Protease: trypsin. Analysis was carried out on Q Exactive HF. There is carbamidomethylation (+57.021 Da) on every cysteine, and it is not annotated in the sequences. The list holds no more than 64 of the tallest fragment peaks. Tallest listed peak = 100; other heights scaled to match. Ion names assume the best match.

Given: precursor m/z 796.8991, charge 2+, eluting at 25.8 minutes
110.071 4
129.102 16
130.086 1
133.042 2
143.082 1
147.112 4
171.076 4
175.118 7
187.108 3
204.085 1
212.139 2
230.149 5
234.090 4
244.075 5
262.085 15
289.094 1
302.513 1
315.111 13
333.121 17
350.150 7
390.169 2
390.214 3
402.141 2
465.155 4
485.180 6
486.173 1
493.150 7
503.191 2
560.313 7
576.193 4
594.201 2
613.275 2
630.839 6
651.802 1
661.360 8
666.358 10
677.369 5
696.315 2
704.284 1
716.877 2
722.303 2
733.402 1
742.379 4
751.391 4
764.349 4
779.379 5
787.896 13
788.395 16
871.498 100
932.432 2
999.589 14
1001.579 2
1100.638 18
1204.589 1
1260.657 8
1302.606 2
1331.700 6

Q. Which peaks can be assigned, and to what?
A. 175.118 y1; 390.214 y4; 560.313 y6; 661.360 y7; 871.498 y9; 999.589 y10; 1100.638 y11; 1260.657 y12; 630.839 y12^2; 1331.700 y13; 666.358 y13^2; 716.877 y14^2; 262.085 b2; 333.121 b3; 493.150 b4; 594.201 b5; 722.303 b6; 932.432 b8; 244.075 b2-18; 315.111 b3-18; 576.193 b5-18; 704.284 b6-18; 133.042 a1; 234.090 a2; 465.155 a4; 787.896 precursor-18^2; 212.139 internal-TK-18; 230.149 internal-TK; 788.395 precursor-18^2 isotope

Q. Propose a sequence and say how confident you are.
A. CTACTKPITGIGGTR
Confidence in the match: 0.99

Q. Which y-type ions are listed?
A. y1, y4, y6, y7, y9, y10, y11, y12, y13 and y14.

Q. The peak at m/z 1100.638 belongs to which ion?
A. m/z 1100.638 represents y11, namely the last 11 residues (TKPITGIGGTR), charge 1+.

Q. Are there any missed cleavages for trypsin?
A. None present.

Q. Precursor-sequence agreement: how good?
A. m/z calculated: 796.8978. Resulting error: +1.6 ppm.